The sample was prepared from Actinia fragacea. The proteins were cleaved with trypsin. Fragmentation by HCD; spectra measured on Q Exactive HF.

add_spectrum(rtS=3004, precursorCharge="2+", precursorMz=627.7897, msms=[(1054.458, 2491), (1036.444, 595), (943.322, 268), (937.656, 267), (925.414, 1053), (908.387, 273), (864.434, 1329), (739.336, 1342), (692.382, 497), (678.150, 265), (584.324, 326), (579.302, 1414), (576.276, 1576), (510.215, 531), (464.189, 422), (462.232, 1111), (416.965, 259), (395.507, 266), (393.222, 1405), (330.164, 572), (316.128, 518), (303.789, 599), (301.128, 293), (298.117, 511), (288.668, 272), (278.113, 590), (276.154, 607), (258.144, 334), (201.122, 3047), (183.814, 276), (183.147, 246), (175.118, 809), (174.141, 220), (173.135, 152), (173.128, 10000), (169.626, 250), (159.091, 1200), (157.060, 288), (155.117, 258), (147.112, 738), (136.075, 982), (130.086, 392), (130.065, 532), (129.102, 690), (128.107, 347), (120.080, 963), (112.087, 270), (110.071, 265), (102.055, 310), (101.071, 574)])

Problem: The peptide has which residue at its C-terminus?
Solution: Residue: lysine (K).

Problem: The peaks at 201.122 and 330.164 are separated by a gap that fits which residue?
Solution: The residue mass of glutamate (E) is 129.043, which matches the gap of 129.042.

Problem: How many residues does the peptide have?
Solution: Number of residues: 9.

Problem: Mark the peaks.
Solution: a2 = 173.13, b2 = 201.12, y7 = 1054.46, y4 = 576.28, y5 = 739.34, Imm-W = 159.09, y3 = 462.23, y6 = 925.41, Imm-Y = 136.08, y1 = 147.11, y1-H2O = 129.10, y2 = 276.15, y7-H2O = 1036.44, int YN = 278.11, b3 = 330.16, int EW = 316.13, int EW-H2O = 298.12, int WYN = 464.19, y1-NH3 = 130.09, y2-H2O = 258.14, Imm-E = 102.06, int NW = 301.13, y6-NH3 = 908.39

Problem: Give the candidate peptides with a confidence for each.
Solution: SIEWYNWEK (99%)

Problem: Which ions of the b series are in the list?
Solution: b2 and b3.

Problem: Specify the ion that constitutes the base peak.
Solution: Ion a2 is the peak at m/z 173.128: the first 2 residues (SI), charge 1+, minus CO.

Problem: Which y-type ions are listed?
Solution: y1, y2, y3, y4, y5, y6 and y7.

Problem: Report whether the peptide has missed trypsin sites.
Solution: No missed sites.